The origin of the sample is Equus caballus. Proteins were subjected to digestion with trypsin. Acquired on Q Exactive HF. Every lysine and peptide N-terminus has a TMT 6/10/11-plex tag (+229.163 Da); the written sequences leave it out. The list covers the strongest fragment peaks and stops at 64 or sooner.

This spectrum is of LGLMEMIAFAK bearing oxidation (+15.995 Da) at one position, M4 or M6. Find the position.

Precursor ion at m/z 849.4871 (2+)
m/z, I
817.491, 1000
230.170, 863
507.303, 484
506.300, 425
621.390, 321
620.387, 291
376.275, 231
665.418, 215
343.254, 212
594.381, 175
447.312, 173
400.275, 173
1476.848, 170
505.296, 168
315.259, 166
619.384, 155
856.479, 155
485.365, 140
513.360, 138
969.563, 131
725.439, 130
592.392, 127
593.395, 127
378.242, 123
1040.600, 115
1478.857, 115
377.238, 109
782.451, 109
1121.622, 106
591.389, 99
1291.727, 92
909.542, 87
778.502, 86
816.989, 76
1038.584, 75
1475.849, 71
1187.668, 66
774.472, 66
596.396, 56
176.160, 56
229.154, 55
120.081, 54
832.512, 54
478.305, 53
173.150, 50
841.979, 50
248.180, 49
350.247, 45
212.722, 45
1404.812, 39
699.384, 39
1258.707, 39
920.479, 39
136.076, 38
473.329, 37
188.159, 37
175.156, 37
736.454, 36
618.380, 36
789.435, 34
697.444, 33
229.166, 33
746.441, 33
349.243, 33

The site is M4, that is, LGLM(ox)EMIAFAK. Localization to M4 is in line with b5 at 789.435, y6 at 909.542 and y7 at 1038.584; localization to M6 is not.

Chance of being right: 99%
Annotated peaks:
- 120.081: imm(F)
- 230.170: cleaved tag
- 315.259: a1
- 343.254: b1
- 376.275: y1
- 400.275: b2
- 447.312: y2
- 485.365: a3
- 513.360: b3
- 594.381: y3
- 596.396: b4-CH4SO
- 665.418: y4
- 725.439: b5-CH4SO
- 778.502: y5
- 789.435: b5
- 817.491: precursor-CH4SO^2
- 856.479: b6-CH4SO
- 909.542: y6
- 920.479: b6
- 969.563: b7-CH4SO
- 1038.584: y7
- 1040.600: b8-CH4SO
- 1121.622: y8-CH4SO
- 1187.668: b9-CH4SO
- 1258.707: b10-CH4SO
- 1291.727: y10-CH4SO